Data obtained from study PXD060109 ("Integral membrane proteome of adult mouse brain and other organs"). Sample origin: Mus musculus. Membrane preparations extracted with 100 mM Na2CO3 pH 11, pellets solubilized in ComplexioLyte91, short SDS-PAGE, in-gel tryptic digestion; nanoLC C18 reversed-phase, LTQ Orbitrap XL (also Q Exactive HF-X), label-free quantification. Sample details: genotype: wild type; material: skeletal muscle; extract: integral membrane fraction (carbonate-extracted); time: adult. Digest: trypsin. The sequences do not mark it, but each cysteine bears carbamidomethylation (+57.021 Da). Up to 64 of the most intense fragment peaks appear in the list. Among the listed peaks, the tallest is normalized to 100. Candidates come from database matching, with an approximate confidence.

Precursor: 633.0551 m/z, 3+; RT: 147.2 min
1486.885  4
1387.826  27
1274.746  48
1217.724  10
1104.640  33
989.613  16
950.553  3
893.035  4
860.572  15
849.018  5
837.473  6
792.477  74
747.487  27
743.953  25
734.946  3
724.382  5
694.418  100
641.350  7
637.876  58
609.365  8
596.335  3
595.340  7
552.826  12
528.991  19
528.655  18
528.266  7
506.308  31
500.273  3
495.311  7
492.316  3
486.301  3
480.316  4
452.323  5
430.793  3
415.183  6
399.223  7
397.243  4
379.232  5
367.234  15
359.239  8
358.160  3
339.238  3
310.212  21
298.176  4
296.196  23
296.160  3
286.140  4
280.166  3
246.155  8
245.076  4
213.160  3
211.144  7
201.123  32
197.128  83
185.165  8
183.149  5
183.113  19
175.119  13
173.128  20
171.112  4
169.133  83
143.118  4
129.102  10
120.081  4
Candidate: ISLPVIGLDELLKFIAR
ID confidence: high
Calculated mass: 1896.1448 Da
Mass error: -0.7 ppm
Matched intensity: 93%
Protein match: Sarcoplasmic/endoplasmic reticulum calcium ATPase 1 (Atp2a1, Q8R429)
Measured neutral mass: 1896.143 Da
Ions assigned: 120.081 -> immonium F | 143.118 -> internal IG-CO | 169.133 -> internal PV-CO | 171.112 -> internal IG | 173.128 -> a2+ | 175.119 -> y1+ | 183.113 -> b2-H2O+ | 183.149 -> internal LP-CO | 185.165 -> internal VI-CO | 197.128 -> internal PV | 201.123 -> b2+ | 211.144 -> internal LP | 213.160 -> internal VI | 245.076 -> internal DE | 246.155 -> y2+ | 280.166 -> internal SLP-H2O | 286.140 -> internal GLD | 296.196 -> b3-H2O+ | 298.176 -> internal SLP | 310.212 -> internal LPV | 358.160 -> internal LDE | 359.239 -> y3+ | 367.234 -> internal PVIG | 397.243 -> internal SLPV | 399.223 -> internal IGLD | 415.183 -> internal GLDE | 430.793 -> y7++ | 480.316 -> internal PVIGL | 486.301 -> y8-H2O++ | 492.316 -> b5-H2O+ | 495.311 -> y8++ | 506.308 -> y4+ | 528.655 -> y14+++ | 528.991 -> y14+++ M+1 | 552.826 -> y9++ | 609.365 -> y10++ | 637.876 -> y11++ | 694.418 -> y12++ | 734.946 -> y13-H2O++ | 743.953 -> y13++ | 747.487 -> y6+ | 792.477 -> y14++ | 849.018 -> y15++ | 860.572 -> y7+ | 989.613 -> y8+ | 1104.640 -> y9+ | 1217.724 -> y10+ | 1274.746 -> y11+ | 1387.826 -> y12+ | 1486.885 -> y13+